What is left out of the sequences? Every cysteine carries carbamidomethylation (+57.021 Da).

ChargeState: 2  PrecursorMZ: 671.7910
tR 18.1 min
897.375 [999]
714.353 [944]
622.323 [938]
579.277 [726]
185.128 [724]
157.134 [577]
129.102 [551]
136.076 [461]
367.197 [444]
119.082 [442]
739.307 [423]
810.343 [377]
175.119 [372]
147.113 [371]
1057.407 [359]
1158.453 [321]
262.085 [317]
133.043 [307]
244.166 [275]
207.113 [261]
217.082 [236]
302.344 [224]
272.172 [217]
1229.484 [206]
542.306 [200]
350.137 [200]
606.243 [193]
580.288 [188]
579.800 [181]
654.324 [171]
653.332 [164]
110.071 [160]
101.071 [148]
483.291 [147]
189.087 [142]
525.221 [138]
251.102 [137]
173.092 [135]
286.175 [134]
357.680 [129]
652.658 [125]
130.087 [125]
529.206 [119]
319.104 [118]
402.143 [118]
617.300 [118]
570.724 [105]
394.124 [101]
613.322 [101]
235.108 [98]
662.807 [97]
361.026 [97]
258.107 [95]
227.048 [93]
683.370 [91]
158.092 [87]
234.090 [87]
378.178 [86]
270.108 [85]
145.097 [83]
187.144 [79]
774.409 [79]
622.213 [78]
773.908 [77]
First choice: IATCSACPDGYK
Assignment confidence: 99%
Molecular formula: C55H87N15O20S2; Precursor mass error: -1.4 ppm; Bonds covered: 9 of 11; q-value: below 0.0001; Residues the ladder does not order: P8-D9, G10-Y11
Fragment annotation: y1 at 147.113; y3 at 367.197; y5 at 579.277; y6 at 739.307; y7 at 810.343; y8 at 897.375; y9 at 1057.407; y9²⁺ at 529.206; y10 at 1158.453; y11 at 1229.484; b2 at 185.128; b3 at 286.175; y1-H2O at 129.102; y1-NH3 at 130.087; y10-H2O²⁺ at 570.724; y11-H2O²⁺ at 606.243; a2 at 157.134; int AT-CO at 145.097; int AT at 173.092; int TC-CO at 234.090; int TC at 262.085; int PDG at 270.108; int CSA at 319.104; immonium C(cam) at 133.043; immonium Y at 136.076

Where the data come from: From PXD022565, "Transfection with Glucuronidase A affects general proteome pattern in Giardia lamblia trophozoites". The sample is from Giardia duodenalis assemblage B. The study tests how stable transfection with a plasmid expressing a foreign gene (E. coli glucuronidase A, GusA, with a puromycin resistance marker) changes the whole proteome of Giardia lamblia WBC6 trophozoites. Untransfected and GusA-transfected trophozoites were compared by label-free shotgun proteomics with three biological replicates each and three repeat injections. Experimental condition: strain: WBC6; material: trophozoites; genotype: wild type (untransfected); medium: modified TYI-S-33. Cleavage enzyme: trypsin. Fragment spectra were generated by HCD and measured on Q Exactive HF.